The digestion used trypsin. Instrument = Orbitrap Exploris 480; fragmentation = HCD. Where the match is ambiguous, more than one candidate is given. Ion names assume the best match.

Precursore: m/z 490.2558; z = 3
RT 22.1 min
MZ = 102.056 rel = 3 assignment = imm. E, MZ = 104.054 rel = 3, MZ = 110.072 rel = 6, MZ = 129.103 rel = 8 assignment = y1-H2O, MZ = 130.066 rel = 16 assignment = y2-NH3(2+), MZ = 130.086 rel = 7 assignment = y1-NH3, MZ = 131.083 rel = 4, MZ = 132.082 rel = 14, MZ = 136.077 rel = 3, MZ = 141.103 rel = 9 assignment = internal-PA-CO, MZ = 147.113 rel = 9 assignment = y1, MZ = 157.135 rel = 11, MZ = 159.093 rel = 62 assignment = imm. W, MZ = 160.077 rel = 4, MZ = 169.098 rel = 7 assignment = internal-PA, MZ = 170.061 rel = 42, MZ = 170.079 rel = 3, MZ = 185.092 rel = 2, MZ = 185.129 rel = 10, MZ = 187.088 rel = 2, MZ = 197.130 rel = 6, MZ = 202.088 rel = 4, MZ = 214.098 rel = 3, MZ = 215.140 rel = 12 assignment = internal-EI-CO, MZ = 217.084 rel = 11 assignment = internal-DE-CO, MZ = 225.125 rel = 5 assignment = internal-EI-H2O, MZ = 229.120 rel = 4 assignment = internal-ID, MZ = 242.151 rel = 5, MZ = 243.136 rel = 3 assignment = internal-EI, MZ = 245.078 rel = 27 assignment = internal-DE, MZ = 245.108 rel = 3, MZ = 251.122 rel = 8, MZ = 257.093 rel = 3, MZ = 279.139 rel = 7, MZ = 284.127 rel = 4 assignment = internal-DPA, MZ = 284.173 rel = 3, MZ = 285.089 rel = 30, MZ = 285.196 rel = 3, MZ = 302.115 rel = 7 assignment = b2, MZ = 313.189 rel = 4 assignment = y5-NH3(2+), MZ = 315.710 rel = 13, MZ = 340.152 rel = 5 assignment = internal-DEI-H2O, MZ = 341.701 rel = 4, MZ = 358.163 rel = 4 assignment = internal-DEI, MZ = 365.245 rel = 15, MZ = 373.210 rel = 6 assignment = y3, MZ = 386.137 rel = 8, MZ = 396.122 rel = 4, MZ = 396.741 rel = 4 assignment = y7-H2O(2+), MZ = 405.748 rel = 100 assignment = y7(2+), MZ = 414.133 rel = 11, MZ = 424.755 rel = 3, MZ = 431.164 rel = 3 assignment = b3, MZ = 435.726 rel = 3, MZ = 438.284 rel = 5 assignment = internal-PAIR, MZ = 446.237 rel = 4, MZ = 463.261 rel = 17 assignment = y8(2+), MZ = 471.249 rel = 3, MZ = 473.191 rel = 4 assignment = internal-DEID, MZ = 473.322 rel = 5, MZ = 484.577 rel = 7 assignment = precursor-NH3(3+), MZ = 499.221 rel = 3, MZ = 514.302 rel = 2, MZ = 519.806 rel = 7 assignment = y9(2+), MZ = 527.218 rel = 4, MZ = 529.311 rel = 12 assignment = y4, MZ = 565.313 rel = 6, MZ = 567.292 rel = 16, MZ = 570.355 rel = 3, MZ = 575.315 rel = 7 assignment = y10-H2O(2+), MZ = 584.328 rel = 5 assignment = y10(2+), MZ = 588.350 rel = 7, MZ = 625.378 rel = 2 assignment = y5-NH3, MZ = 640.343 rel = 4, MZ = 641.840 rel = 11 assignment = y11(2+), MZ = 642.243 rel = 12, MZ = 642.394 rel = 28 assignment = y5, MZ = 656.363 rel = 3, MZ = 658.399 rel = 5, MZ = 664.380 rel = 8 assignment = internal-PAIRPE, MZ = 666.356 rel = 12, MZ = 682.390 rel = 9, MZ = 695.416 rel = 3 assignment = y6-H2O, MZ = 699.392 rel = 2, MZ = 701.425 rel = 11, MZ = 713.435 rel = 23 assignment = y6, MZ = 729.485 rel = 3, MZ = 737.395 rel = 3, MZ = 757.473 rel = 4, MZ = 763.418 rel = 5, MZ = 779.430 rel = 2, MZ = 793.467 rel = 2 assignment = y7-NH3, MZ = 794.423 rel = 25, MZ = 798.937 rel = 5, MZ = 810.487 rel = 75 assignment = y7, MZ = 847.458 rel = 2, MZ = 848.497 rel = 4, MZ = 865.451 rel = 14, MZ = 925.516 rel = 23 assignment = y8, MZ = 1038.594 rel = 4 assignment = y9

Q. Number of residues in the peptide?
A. 12 residues.

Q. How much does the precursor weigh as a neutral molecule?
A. The m/z less the proton mass (1.00728), all multiplied by 3, is 1467.746 Da.

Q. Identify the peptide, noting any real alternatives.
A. WDEIDPAIRPEK
Posterior probability: 0.99
Not ruled out: none found
Probable co-eluting peptide: IAGAVGFSTR [z=2] - 185.129 = b2 | 242.151 = b3 | 567.292 = y5 | 666.356 = y6 | 737.395 = y7 | 794.423 = y8